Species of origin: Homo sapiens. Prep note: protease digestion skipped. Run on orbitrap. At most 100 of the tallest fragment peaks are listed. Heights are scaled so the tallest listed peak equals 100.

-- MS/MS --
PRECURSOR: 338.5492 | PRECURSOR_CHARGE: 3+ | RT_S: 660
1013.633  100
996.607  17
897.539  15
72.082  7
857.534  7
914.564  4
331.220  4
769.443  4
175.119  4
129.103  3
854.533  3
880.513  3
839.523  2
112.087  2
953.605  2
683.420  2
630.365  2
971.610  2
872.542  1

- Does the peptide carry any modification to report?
  No.

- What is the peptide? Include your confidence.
  VKRAVERR
How sure: confident

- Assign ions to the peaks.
  y1 at 175.119; y2 at 331.220; y5 at 630.365; y7 at 914.564; b6 at 683.420; b7 at 839.523; y6-17 at 769.443; y7-17 at 897.539; precursor at 1013.633; Imm-V at 72.082; Imm-R-17 at 112.087